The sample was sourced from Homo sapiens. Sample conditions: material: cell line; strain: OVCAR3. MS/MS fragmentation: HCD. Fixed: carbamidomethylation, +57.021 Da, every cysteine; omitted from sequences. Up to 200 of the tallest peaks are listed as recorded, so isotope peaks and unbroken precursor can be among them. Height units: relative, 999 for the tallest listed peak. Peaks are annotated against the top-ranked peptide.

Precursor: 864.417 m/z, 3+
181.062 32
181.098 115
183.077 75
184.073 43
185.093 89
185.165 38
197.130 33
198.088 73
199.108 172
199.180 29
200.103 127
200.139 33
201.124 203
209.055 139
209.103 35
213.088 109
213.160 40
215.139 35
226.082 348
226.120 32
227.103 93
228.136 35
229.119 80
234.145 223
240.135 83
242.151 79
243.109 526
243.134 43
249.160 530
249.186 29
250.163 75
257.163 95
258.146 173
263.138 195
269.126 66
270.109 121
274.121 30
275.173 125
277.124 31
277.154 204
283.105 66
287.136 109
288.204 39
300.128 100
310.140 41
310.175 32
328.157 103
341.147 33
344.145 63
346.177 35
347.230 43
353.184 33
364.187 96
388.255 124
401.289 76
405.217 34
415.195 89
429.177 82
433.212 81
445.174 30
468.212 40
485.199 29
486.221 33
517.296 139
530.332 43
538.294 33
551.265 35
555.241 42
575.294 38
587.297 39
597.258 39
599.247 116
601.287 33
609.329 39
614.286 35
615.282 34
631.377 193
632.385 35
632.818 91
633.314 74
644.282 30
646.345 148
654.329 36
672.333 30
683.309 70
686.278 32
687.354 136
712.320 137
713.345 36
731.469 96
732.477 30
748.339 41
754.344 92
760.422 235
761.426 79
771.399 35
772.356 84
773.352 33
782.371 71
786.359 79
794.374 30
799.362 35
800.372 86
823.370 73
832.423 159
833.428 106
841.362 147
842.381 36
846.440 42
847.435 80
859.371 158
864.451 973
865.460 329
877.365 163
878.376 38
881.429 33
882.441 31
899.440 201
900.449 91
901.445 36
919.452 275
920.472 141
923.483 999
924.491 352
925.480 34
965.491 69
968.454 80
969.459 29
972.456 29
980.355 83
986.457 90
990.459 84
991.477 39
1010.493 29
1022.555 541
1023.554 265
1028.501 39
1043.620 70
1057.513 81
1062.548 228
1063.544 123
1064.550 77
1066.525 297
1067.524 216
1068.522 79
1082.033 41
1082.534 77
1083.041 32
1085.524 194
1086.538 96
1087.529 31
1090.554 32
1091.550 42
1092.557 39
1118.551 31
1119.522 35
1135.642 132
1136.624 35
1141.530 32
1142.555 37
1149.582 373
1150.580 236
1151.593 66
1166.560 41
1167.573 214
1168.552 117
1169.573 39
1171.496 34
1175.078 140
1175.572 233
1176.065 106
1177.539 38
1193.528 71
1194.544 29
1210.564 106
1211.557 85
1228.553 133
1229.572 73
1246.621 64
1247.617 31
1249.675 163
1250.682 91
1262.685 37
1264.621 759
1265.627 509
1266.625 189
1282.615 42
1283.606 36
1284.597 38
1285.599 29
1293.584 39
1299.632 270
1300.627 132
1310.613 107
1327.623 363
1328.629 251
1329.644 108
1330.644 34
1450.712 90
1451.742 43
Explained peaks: 275.173 is y2 +QK, 388.255 is y3 +I, 517.296 is y4 +E, 646.345 is y5 +E, 832.423 is y6 +W, 919.452 is y7 +S, 1066.525 is y8 +F, 1167.573 is y9 +T, 1264.621 is y10 +P, 632.818 is y10²⁺, 1450.712 is y12 +SV, 1082.033 is y19²⁺, 1175.078 is y21²⁺ +GE, 243.109 is b2 +NQ, 300.128 is b3 +G, 429.177 is b4 +E, 1141.530 is b11, 1228.553 is b12 +S, 1327.623 is b13 +V, 257.163 is y2-H2O, 258.146 is y2-NH3, 575.294 is y9-H2O²⁺, 1246.621 is y10-H2O, 1166.560 is y21-NH3²⁺, 226.082 is b2-NH3, 283.105 is b3-NH3, 1210.564 is b12-H2O, 1310.613 is b13-NH3, 1299.632 is a13, 200.103 is int GAA, 346.177 is int PTF, 415.195 is int ERE, 433.212 is int PTFS, 445.174 is int WEE, 633.314 is y10²⁺ iso1, 833.428 is y6 iso1, 1067.524 is y8 iso1, 1068.522 is y8 iso2, 1082.534 is y19²⁺ iso1, 1083.041 is y19²⁺ iso2, 1175.572 is y21²⁺ iso1, 1176.065 is y21²⁺ iso2, 1211.557 is b12-H2O iso1, 1247.617 is y10-H2O iso1, 1265.627 is y10 iso1, 1266.625 is y10 iso2, 1300.627 is a13 iso1, 1328.629 is b13 iso1, 1329.644 is b13 iso2, 1330.644 is b13 iso3
Proposed peptides:
#1 NQGEGAAEREVSVPTFSWEEIQK | high, 99%
PTMs: none; Chemical formula: C112H171N31O40; Explained intensity: 35%; Bonds covered: 14 of 22; From protein: Acyl-CoA 6-desaturase (FADS2, O95864); Position in protein: 6-28